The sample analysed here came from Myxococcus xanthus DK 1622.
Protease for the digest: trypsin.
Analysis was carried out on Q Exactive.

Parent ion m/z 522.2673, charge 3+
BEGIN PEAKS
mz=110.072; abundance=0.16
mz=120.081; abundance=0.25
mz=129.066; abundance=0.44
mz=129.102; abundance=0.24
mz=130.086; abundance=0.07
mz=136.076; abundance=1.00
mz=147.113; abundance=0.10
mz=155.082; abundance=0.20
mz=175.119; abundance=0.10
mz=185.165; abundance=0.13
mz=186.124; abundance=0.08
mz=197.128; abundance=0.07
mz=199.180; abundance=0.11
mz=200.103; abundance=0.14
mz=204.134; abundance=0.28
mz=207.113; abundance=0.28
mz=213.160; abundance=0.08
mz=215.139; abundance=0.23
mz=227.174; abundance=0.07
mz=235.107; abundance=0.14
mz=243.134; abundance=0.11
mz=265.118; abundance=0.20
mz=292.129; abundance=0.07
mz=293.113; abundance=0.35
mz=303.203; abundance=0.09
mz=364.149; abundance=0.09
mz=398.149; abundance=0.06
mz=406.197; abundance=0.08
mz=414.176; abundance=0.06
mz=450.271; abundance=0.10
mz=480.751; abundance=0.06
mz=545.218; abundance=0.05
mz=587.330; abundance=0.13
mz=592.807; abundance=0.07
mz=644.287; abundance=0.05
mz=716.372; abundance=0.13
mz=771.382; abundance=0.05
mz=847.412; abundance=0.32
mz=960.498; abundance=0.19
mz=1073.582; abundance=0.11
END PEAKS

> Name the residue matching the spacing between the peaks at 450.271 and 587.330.
The gap amounts to 137.059; the matching residue is histidine (H) at residue mass 137.059.

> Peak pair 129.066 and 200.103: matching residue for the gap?
The two peaks differ by 71.037; this matches alanine (A), residue mass 71.037.

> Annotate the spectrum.
110.072 -> immonium H | 120.081 -> immonium F | 129.066 -> b2 | 129.102 -> y1-H2O | 130.086 -> y1-NH3 | 136.076 -> immonium Y | 147.113 -> y1 | 186.124 -> y2-H2O | 199.180 -> LL-CO internal | 200.103 -> b3 | 204.134 -> y2 | 207.113 -> AY-CO internal | 215.139 -> EL-CO internal | 227.174 -> LL internal | 235.107 -> AY internal | 243.134 -> EL internal | 265.118 -> YE-CO internal | 292.129 -> GAY internal | 293.113 -> YE internal | 303.203 -> y3 | 364.149 -> AYE internal | 398.149 -> MEH internal | 406.197 -> YEL internal | 414.176 -> EHF internal | 450.271 -> y4 | 480.751 -> y8²⁺ | 545.218 -> MEHF internal | 587.330 -> y5 | 592.807 -> y10-H2O²⁺ | 716.372 -> y6 | 847.412 -> y7 | 960.498 -> y8 | 1073.582 -> y9

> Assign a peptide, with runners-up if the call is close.
AGAYELLMEHFVGK
Reliability: 99%